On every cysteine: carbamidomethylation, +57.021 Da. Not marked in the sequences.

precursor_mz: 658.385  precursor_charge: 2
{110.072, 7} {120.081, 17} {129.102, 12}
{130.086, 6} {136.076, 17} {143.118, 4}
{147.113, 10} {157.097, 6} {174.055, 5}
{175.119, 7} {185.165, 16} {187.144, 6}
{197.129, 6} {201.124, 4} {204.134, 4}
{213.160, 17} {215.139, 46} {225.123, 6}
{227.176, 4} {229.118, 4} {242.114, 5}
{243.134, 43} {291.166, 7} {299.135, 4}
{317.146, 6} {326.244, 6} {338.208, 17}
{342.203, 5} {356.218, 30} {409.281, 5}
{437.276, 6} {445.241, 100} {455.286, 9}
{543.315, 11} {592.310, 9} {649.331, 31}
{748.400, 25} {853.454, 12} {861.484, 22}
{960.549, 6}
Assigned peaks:
445.241: y5
215.139: a2
243.134: b2
649.331: y7
356.218: b3
748.400: y8
861.484: y9
120.081: imm. F
338.208: b3-H2O
213.160: internal LV
185.165: internal LV-CO
129.102: y1-H2O
147.113: y1
455.286: b4
592.310: y6
291.166: y3
960.549: y10
225.123: b2-H2O
157.097: internal VG
326.244: internal ILV
130.086: y1-NH3
437.276: b4-H2O
242.114: internal PGS
299.135: internal PGSG
227.176: internal IL
204.134: y2
Best hit: EILVLVGFPGSGK
Chance of being right: 99%
Not ruled out: none in contention
Theoretical neutral mass: 1314.7547 Da
Explained intensity: 82%
Bonds covered: 10 of 12
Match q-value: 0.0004
Measured neutral mass: 1314.755 Da
Order taken from the database: E1-I2, P9-G10

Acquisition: Species listed for the study: Spodoptera frugiperda and Trichoplusia ni. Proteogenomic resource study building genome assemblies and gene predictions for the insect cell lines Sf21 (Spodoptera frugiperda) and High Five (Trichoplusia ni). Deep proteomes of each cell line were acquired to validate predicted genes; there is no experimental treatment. The sample: strain: Sf21; material: cells; extract: tryptic peptides, high pH reversed-phase prefractionated; method: MaxQuant Andromeda peak list, HCD FTMS. Enzymatic digestion was performed using trypsin. The software merged each recognised isotope cluster into one peak at charge 1.